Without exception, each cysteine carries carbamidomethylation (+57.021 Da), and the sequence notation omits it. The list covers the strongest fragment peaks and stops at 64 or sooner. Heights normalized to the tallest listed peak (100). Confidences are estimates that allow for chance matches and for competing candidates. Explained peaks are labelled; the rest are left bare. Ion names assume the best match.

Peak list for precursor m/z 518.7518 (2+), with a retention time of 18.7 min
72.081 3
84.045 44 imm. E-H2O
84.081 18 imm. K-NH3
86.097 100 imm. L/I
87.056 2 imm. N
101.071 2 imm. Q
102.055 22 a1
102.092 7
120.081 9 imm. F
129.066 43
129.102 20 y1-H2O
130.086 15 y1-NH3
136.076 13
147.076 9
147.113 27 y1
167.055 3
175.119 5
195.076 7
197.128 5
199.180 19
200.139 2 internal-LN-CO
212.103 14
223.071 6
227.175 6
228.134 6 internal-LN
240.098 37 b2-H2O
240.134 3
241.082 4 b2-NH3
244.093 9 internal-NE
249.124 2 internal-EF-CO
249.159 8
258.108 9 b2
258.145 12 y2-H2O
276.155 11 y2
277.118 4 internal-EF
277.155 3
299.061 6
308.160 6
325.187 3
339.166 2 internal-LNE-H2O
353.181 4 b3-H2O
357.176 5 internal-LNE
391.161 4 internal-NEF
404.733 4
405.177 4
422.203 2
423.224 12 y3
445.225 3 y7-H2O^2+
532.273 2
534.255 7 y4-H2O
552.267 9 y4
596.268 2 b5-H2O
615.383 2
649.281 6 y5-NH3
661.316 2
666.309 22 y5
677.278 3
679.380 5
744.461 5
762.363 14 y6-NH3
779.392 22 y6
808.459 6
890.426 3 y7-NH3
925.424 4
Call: EQLNEFEK
Confidence in the match: confident, 99%
Precursor mass error: +1.7 ppm | Cleavages seen: 6 of 7 | Protein match: Citrate synthase (Cthe_3027, A3DJU4) | Observed mass: 1035.489 Da | Order taken from the database: E1-Q2

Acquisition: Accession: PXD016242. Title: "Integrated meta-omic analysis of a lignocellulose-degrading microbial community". Recorded for this sample: organism: SEM1b microbial consortium (Ruminiclostridium thermocellum, Coprothermobacter proteolyticus, Methanothermobacter thermautotrophicus and others); material: cells from culture; medium: spruce cellulose medium; time: 23 h. Cleavage enzyme: trypsin. Recorded with HCD fragmentation (instrument: Q Exactive).